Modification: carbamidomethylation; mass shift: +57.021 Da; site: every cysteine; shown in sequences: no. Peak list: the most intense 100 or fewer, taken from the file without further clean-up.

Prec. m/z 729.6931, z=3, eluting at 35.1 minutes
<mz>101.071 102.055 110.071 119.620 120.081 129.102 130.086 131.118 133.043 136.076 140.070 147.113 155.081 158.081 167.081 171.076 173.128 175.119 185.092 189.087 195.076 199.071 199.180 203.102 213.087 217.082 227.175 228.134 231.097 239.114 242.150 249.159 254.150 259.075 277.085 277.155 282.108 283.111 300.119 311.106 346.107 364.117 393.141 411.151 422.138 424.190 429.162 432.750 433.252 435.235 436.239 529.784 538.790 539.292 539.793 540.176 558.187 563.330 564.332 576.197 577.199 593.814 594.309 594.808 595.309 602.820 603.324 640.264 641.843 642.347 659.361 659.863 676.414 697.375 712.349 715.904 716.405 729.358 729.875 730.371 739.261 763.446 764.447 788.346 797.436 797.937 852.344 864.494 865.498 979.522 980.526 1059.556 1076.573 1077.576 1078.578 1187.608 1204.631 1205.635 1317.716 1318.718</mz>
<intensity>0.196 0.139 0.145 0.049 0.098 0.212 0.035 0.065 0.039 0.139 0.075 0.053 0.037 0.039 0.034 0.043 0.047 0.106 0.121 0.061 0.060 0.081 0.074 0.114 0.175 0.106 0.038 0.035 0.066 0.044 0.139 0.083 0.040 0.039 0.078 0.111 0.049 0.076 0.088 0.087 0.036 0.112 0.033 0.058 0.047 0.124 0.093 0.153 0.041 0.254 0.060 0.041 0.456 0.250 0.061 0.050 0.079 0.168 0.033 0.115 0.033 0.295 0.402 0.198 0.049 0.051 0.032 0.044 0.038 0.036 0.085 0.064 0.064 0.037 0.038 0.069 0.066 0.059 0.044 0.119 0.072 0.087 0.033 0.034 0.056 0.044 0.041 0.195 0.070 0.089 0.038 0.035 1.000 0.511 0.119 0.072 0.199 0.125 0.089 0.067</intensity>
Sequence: ETSEM[+15.9949]YLIQPDTSIKPYR [99%]
Modifications: oxidation on M5; Chemical formula: C96H151N23O33S; Calculated mass: 2186.0565 Da; Error: +0.4 ppm; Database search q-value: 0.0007; Species: Mus musculus; Order taken from the database: E1-T2, S3-M5, P16-Y17
Peak identities: 175.119 is y1 | 435.235 is y3 | 563.330 is y4 | 676.414 is y5 | 763.446 is y6 | 864.494 is y7 | 432.750 is y7^2 | 979.522 is y8 | 1076.573 is y9 | 538.790 is y9^2 | 1204.631 is y10 | 602.820 is y10^2 | 1317.716 is y11 | 659.361 is y11^2 | 715.904 is y12^2 | 797.436 is y13^2 | 231.097 is b2 | 1059.556 is y9-NH3 | 529.784 is y9-H2O^2 | 1187.608 is y10-NH3 | 593.814 is y10-H2O^2 | 594.309 is y10-NH3^2 | 213.087 is b2-H2O | 300.119 is b3-H2O | 429.162 is b4-H2O | 576.197 is b5-H2O | 739.261 is b6-H2O | 852.344 is b7-H2O | 102.055 is a1 | 203.102 is a2 | 171.076 is int. TS-H2O | 189.087 is int. TS | 199.071 is int. SE-H2O | 199.180 is int. LI-CO | 217.082 is int. SE | 227.175 is int. LI | 242.150 is int. IQ | 249.159 is int. YL-CO | 259.075 is int. EM[+15.9949]-H2O | 277.085 is int. EM[+15.9949] | 277.155 is int. YL | 283.111 is int. M[+15.9949]Y-CO | 311.106 is int. M[+15.9949]Y | 346.107 is int. SEM[+15.9949]-H2O | 364.117 is int. SEM[+15.9949] | 424.190 is int. M[+15.9949]YL | 642.347 is int. PDTSIK | 101.071 is immonium Q | 136.076 is immonium Y | 433.252 is y7^2 M+1 | 436.239 is y3 M+1 | 539.292 is y9^2 M+1 | 539.793 is y9^2 M+2 | 564.332 is y4 M+1 | 577.199 is b5-H2O M+1 | 594.808 is y10-NH3^2 M+1 | 595.309 is y10-NH3^2 M+2 | 603.324 is y10^2 M+1 | 659.863 is y11^2 M+1 | 716.405 is y12^2 M+1 | 764.447 is y6 M+1 | 797.937 is y13^2 M+1 | 865.498 is y7 M+1 | 980.526 is y8 M+1 | 1077.576 is y9 M+1 | 1078.578 is y9 M+2 | 1205.635 is y10 M+1 | 1318.718 is y11 M+1

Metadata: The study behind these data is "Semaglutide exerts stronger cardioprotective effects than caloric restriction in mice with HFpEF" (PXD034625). Sample source (organism): Mus musculus. Sample details: material: blood plasma. Enzyme: trypsin. MS/MS fragmentation: HCD.